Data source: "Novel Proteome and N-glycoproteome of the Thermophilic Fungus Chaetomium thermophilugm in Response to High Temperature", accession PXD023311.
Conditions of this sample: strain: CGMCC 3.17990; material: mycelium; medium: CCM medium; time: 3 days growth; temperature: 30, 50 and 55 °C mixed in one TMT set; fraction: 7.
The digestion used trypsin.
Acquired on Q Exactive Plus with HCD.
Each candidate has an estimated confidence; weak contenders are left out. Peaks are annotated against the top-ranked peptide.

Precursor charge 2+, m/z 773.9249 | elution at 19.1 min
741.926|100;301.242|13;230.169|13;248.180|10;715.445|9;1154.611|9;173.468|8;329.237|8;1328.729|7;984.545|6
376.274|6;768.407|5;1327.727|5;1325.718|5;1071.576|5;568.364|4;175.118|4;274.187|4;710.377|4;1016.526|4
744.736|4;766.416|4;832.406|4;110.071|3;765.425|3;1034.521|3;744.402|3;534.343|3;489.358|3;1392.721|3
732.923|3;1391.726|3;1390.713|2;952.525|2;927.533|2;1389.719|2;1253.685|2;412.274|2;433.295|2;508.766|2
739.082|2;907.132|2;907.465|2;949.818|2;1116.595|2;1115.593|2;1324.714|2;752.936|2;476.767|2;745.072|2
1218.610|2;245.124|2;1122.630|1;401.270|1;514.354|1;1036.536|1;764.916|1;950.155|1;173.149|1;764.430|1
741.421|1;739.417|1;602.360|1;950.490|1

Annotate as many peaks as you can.
y1	175.12
y6	602.36
y7	715.45
y10	984.55
y11	1071.58
y12	1218.61
b1	329.24
b6	832.41
b8	1016.53
b9	1115.59
y2-NH3	245.12
y12-CH4SO	1154.61
b2-CH4SO	412.27
b6-CH4SO	768.41
b8-CH4SO	952.53
b10-CH4SO	1122.63
a1	301.24
precursor-CH4SO++	741.93
precursor-H2O++	764.92
tag ion	230.17
b9 iso1	1116.60

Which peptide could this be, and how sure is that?
[+229.1629]-VM[+15.9949]SGPDLAVAVSR
Confidence: 99%

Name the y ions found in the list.
y1, y6, y7, y10, y11 and y12.

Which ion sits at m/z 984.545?
The ion observed at m/z 984.545 is y10. It represents the last 10 residues (GPDLAVAVSR), charge 1+.

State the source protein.
Nitronate monooxygenase domain-containing protein (CTHT_0074680, G0SI66, Chaetomium thermophilum), residues 33 to 45.

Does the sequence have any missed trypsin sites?
None.